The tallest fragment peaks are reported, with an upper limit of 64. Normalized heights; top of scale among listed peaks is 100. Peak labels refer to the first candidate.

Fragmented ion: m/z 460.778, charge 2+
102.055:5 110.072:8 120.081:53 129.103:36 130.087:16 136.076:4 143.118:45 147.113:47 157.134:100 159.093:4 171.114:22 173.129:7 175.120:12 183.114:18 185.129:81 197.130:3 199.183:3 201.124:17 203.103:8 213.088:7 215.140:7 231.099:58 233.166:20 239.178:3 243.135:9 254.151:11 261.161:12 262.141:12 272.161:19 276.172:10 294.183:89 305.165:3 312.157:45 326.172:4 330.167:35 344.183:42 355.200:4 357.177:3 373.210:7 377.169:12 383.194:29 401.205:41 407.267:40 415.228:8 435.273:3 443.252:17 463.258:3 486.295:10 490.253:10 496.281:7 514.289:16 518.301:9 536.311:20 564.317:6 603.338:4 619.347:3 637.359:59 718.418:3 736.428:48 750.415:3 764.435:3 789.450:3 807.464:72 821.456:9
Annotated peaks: 147.113 is y1, 294.183 is y2, 407.267 is y3, 536.311 is y4, 637.359 is y5, 736.428 is y6, 807.464 is y7, 185.129 is b2, 514.289 is b5, 129.103 is y1-H2O, 130.087 is y1-NH3, 276.172 is y2-H2O, 518.301 is y4-H2O, 619.347 is y5-H2O, 718.418 is y6-H2O, 789.450 is y7-H2O, 496.281 is b5-H2O, 157.134 is a2, 486.295 is a5, 143.118 is internal-AV-CO, 171.114 is internal-AV, 173.129 is internal-VT-CO, 183.114 is internal-VT-H2O, 201.124 is internal-VT, 203.103 is internal-TE-CO, 213.088 is internal-TE-H2O, 215.140 is internal-EL-CO, 231.099 is internal-TE, 233.166 is internal-LF-CO, 243.135 is internal-EL, 254.151 is internal-AVT-H2O, 261.161 is internal-LF, 272.161 is internal-AVT, 312.157 is internal-VTE-H2O, 326.172 is internal-TEL-H2O, 330.167 is internal-VTE, 344.183 is internal-TEL, 401.205 is internal-AVTE, 443.252 is internal-VTEL, 102.055 is imm(E), 120.081 is imm(F)
Best candidate: IAVTELFK (confidence 0.99)
Modified residues: none | Chemical formula: C44H73N9O12 | Theoretical neutral mass: 919.5379 Da | Matched intensity: 88% | Cleavages seen: 7 of 7 | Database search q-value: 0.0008 | Observed mass: 919.541 Da | Stretches of unproven order: none

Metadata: Sample conditions: organism: human gut metagenome; material: feces; clinical group: healthy. The proteins had been digested by trypsin. Fragment spectra were generated by HCD and measured on orbitrap.